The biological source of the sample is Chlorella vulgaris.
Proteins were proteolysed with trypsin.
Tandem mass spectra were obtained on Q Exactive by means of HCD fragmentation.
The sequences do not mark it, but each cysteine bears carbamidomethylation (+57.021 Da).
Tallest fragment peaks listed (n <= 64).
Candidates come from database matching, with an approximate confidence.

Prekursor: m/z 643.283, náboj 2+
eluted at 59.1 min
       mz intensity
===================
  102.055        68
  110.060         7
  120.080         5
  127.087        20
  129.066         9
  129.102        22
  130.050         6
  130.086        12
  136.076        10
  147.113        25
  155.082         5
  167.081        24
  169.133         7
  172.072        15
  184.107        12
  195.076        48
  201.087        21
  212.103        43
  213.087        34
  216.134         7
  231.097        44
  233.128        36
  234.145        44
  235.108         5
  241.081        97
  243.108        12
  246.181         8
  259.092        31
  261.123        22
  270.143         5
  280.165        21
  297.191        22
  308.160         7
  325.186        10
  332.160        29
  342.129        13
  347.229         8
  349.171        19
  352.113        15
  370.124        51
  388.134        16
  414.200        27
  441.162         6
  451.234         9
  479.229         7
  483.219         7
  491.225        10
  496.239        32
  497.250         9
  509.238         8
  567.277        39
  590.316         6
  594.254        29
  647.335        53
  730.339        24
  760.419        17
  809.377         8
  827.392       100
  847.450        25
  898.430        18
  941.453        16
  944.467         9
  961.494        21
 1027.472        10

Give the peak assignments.
- y1 +K, 147.113
- y2 +S, 234.145
- y3 +D, 349.171
- y4 +F, 496.239
- y5 +A, 567.277
- y6 +Y, 730.339
- y7 +P, 827.392
- y7(2+), 414.200
- y8 +A, 898.430
- y9 +E, 1027.472
- b2 +EE, 259.092
- b3 +E, 388.134
- y1-18, 129.102
- y1-17, 130.086
- y2-18, 216.134
- y7-18, 809.377
- b2-18, 241.081
- b3-18, 370.124
- b4-18, 441.162
- a1, 102.055
- a2, 231.097
- int. EA, 201.087
- int. PY-28, 233.128
- int. YA, 235.108
- int. PY, 261.123
- int. APY, 332.160
- int. PYAF, 479.229
- int. PYAFD, 594.254
- immonium F, 120.080
- immonium Y, 136.076

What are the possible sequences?
EEEAPYAFDSK [99%]